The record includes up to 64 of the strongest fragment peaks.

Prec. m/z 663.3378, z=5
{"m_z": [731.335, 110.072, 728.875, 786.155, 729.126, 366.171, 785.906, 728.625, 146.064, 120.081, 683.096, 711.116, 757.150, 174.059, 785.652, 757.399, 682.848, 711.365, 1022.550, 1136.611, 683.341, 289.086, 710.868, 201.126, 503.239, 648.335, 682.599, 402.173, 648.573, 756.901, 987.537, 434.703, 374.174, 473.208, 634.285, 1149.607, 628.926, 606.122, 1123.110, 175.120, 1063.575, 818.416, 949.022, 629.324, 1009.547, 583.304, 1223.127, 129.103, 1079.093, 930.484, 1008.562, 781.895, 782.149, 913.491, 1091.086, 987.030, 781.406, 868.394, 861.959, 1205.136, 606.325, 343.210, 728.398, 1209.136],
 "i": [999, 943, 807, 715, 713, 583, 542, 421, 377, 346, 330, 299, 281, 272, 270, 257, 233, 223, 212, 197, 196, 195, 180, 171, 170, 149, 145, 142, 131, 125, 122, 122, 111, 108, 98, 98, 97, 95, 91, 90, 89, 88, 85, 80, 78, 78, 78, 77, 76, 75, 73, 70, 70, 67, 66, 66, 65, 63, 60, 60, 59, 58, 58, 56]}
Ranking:
1) [+42.0106]-MDIAIHHPWLRRPMGFPSLFHPMC[+57.0215]PAR (confidence 0.90)
PTMs: acetylation on the N-terminus and carbamidomethylation on C24 | Precursor error: +8.6 ppm | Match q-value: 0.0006 | Neutral mass: 3311.653 Da
Fragment matches: 175.120 -> y1; 343.210 -> y3; 503.239 -> y4; 634.285 -> y5; 731.335 -> y6; 366.171 -> y6++; 868.394 -> y7; 434.703 -> y7++; 818.416 -> y20+++; 174.059 -> b1; 289.086 -> b2; 402.173 -> b3; 473.208 -> b4; 1149.607 -> b19++; 1223.127 -> b20++; 146.064 -> a1; 374.174 -> a3; 110.072 -> immonium H; 120.081 -> immonium F

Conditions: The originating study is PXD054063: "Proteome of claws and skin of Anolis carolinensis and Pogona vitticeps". Organisms in this study: Anolis carolinensis and Pogona vitticeps. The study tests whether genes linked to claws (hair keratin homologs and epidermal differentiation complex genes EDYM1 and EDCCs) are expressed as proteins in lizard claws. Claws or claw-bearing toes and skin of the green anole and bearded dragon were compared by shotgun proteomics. Tissue lysed in urea/thiourea/CHAPSO/DTT at 70 °C, homogenized, reduced, alkylated, SP3 bead cleanup, trypsin/LysC digestion, SPE; nano-LC Ultimate 3000 with Orbitrap Exploris 480 and FAIMS. Experimental condition: material: back skin. enzyme=trypsin. For these measurements the instrument was Orbitrap Exploris 480 and fragmentation was done by HCD.